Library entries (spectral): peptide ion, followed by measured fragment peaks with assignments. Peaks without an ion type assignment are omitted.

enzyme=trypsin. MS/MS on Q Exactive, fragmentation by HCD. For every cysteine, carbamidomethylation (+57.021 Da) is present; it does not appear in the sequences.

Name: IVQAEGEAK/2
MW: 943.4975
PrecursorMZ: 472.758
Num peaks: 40
72.082 30 immonium V
84.045 10 immonium E-H2O
84.082 47 immonium K-NH3
86.097 100 immonium L/I
101.072 20 immonium Q
101.108 3 immonium K
102.056 12 immonium E
129.103 46 y1-H2O
130.087 7 y1-NH3
147.113 13 y1
159.077 2 int. EG-CO
173.092 3 int. AE-CO
183.077 3 int. AE-H2O
185.165 50 a2
187.072 8 int. EG
200.103 3 int. QA
200.140 8 y2-H2O
201.088 3 int. AE
201.124 3 y2-NH3
213.160 10 b2
218.150 22 y2
228.135 10 int. VQ
240.098 4 int. AEG-H2O
258.109 5 int. AEG
298.104 4 int. EGE-H2O
299.172 3 int. VQA
316.115 2 int. EGE
323.208 2 b3-H2O
329.182 3 y3-H2O
341.219 3 b3
357.676 6 y7-H2O^2+
387.153 3 int. AEGE
404.215 11 y4
515.248 3 y5-H2O
533.258 8 y5
604.295 18 y6
714.344 8 y7-H2O
715.327 15 y7-NH3
732.354 7 y7
831.419 4 y8
How sure: near certain, 99%